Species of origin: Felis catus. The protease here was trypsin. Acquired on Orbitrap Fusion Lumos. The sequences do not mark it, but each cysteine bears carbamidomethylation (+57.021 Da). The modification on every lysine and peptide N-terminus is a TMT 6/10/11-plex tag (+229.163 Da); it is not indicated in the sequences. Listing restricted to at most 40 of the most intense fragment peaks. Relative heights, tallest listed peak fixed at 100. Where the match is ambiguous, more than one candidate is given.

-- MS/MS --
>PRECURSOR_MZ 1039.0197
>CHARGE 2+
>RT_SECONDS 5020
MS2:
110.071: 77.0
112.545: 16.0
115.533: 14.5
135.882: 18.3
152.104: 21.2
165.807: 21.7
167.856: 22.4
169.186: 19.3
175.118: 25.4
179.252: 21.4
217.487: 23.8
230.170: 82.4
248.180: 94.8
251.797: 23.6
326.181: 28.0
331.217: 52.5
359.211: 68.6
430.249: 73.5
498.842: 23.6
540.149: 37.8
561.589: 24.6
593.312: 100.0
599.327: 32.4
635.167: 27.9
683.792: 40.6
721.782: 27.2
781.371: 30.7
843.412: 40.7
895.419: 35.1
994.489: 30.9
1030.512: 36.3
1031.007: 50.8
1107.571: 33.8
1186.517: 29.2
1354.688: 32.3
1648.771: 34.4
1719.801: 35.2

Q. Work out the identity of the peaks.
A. y1 = 175.12 | tag ion = 230.17 | y3-NH3 = 326.18 | a1 = 331.22 | b1 = 359.21 | b2 = 430.25 | b3 = 593.31 | y6 = 599.33 | b5 = 781.37 | b6 = 895.42 | b7 = 994.49 | prec-NH3^2 = 1030.51 | prec-NH3^2 isotope = 1031.01 | b8 = 1107.57

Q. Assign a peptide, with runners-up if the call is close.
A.
#1 EAYMGNVLQGGEGQAPAR [99%]